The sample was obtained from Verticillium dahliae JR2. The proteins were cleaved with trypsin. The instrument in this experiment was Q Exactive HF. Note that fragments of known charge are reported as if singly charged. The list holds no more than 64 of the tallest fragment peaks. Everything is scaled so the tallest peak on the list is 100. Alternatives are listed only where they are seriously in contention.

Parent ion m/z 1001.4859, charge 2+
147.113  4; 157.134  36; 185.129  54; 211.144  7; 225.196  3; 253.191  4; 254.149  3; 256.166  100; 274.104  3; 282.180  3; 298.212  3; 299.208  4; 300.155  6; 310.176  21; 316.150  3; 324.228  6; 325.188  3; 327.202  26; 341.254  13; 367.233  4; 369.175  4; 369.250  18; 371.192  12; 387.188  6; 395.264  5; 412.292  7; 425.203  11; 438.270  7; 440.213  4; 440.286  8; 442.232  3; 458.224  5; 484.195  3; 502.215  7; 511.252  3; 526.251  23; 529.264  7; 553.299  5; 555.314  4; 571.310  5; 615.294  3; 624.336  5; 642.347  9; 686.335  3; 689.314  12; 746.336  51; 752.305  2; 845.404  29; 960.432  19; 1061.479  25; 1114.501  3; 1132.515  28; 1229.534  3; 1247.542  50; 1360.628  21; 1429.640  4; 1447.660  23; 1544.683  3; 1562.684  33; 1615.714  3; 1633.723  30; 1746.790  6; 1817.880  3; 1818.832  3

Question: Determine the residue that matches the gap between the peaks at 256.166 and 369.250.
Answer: The residue matching the gap of 113.084 is leucine or isoleucine (L/I), residue mass 113.084.

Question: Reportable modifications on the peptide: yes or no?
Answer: No, none to report.

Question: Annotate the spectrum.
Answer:
y(1) 147.113
a(2) 157.134
b(2) 185.129
b(3) 256.166
ADS internal 274.104
IAL internal 298.212
LAD internal 300.155
y(2) 310.176
DSL internal 316.150
a(4) 341.254
b(4) 369.250
ALAD internal 371.192
LADS internal 387.188
a(5) 412.292
y(3) 425.203
b(5) 440.286
y(4) 526.251
b(6) 555.314
b(7)-H2O 624.336
b(7) 642.347
y(5) 689.314
y(6) 746.336
y(7) 845.404
y(8) 960.432
y(9) 1061.479
y(10)-H2O 1114.501
y(10) 1132.515
y(11)-H2O 1229.534
y(11) 1247.542
y(12) 1360.628
y(13)-H2O 1429.640
y(13) 1447.660
y(14)-H2O 1544.683
y(14) 1562.684
y(15)-H2O 1615.714
y(15) 1633.723

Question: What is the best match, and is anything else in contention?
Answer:
  AIALADSLDATDVGYTDYK, probability 0.99